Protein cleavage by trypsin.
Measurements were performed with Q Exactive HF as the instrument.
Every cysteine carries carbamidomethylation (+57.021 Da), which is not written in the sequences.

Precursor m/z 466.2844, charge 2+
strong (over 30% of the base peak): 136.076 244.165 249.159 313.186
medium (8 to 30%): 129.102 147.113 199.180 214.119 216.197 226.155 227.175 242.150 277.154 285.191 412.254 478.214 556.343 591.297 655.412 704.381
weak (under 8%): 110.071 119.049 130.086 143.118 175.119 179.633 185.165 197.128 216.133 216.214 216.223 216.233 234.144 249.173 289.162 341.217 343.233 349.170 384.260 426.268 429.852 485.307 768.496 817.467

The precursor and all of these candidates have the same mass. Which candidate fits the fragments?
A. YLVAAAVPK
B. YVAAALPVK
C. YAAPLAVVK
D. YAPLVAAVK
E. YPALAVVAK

Option A: YLVAAAVPK. Totals of matched b and y ions: 8 for A, 3 for B, 2 for C, 3 for D and 3 for E.

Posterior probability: 99%
Annotation: 129.102 = y1-H2O, 130.086 = y1-NH3, 136.076 = immonium Y, 147.113 = y1, 197.128 = internal-VP, 214.119 = internal-AAA, 226.155 = y2-H2O, 242.150 = internal-VAA, 244.165 = y2, 249.159 = a2, 277.154 = b2, 313.186 = internal-VAAA, 343.233 = y3, 485.307 = y5, 556.343 = y6, 655.412 = y7, 768.496 = y8